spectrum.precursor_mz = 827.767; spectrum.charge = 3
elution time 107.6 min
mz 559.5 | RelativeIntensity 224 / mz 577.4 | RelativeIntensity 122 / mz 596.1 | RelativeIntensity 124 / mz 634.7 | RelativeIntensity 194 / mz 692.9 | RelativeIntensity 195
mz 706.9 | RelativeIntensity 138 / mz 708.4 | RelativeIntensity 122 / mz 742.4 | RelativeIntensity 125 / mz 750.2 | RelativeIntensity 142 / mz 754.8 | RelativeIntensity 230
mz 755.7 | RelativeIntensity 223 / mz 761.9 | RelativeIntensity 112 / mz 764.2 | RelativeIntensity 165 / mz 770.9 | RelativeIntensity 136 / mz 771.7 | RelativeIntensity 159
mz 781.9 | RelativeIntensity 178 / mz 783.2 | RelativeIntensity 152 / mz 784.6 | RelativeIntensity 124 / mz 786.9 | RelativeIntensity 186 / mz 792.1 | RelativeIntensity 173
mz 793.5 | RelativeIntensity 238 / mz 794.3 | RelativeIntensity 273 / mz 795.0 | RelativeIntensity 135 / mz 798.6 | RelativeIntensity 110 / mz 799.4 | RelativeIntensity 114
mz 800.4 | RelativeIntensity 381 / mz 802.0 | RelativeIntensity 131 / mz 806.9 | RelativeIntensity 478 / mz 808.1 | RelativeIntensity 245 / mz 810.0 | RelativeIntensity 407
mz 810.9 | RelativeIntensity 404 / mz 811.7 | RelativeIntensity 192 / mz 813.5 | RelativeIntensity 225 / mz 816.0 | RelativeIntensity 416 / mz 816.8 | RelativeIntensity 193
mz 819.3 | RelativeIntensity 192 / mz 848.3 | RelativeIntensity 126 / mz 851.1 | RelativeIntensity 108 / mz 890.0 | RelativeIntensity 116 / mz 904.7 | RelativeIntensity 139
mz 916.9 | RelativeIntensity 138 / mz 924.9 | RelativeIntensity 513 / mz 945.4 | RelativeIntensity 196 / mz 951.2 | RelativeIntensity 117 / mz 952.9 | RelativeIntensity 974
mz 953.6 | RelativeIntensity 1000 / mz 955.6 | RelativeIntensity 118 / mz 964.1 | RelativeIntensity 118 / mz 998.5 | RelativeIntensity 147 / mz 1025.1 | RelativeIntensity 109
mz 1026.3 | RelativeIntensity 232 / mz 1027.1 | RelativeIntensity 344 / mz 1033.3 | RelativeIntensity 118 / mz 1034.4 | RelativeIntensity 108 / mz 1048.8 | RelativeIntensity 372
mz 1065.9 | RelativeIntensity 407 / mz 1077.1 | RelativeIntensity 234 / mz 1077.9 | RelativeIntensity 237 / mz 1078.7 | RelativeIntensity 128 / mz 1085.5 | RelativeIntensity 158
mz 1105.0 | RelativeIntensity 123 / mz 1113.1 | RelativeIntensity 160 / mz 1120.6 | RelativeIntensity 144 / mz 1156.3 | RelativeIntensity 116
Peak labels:
y5: 577.4
y17++: 924.9
y19++: 1048.8
y21++: 1156.3
b17++: 952.9
First choice: (cam)-LSQTFPNADFAEITKLATDLTK
P(correct): 0.10
Competing matches: LSQTFPNADFAEITKLATD(cam)LTK, probability 0.10; LSQTFPNADFAE(cam)ITKLATDLTK, probability 0.05; LSQTFPNADFAEITK(cam)LATDLTK, probability 0.05; another sequence or form, probability 0.70
Precursor neutral mass: 2480.279 Da

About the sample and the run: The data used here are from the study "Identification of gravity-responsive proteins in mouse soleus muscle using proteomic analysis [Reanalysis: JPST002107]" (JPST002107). Sample source (organism): Mus musculus. Sample details: strain: C57BL/6J; material: soleus muscle; treatment: hypergravity. Proteins were digested with trypsin. Analysis was carried out on LTQ Orbitrap Elite. MS2 resolution: low (0.5 m/z tolerance).